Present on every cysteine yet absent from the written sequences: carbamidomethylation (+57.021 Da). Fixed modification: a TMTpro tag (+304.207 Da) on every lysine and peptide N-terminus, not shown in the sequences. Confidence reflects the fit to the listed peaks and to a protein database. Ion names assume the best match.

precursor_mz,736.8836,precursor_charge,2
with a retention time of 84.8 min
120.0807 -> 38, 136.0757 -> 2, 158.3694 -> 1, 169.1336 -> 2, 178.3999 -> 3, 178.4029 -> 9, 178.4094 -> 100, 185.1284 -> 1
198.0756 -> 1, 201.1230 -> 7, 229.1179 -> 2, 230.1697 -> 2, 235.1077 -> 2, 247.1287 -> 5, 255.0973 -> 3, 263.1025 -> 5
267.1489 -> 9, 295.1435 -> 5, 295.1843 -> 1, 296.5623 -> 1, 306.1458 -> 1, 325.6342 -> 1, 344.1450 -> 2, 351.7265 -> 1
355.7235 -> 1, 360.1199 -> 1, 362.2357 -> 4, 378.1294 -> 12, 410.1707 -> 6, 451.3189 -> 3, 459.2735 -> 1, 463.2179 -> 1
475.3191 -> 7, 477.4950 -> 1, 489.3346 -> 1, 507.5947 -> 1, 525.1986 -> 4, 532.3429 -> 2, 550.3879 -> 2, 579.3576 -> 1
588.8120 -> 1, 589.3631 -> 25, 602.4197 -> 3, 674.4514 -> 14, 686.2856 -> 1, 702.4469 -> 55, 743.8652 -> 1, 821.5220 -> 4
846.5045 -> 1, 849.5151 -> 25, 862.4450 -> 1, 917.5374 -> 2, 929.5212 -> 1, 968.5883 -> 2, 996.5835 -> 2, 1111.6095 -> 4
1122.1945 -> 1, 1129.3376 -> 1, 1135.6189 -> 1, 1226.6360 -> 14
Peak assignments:
ion	m/z
y2 +LD	247.13
b1 +G	362.24
b2 +I	475.32
b3 +G	532.34
b4 +G	589.36
b5 +I	702.45
b6 +F	849.52
b7 +F	996.58
b8 +D	1111.61
b9 +D	1226.64
y2-H2O	229.12
y3-H2O	344.15
a5	674.45
a6	821.52
a7	968.59
internal FD-CO	235.11
internal FD	263.10
internal FF-CO	267.15
internal FF	295.14
internal FDD	378.13
internal FFD	410.17
internal FFDD	525.20
immonium F	120.08
Interpretation: GIGGIFFDDLD
Match probability: 0.99
Chemical formula: C62[13C]7H102N12[15N]2O21
Theoretical neutral mass: 1471.7520 Da
Mass error: +0.5 ppm
Backbone bonds with an ion: 9 of 10
Species: Homo sapiens
Cleavage: one end was not made by the enzyme
Order not fixed by the main ion series: L10-D11

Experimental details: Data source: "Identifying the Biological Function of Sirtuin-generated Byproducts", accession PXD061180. The sample analysed here came from Homo sapiens. Sample conditions: strain: HCT116; material: cell lysate; extract: soluble fraction after 48-58 °C heat gradient; multiplexed treatments: water control, O-acetyl-ADP-ribose, ADP-ribose, nicotinamide, NAD, AMP (1 mM each). Digestion was done with trypsin. Instrument used: Orbitrap Fusion Lumos. Fragmentation used: HCD.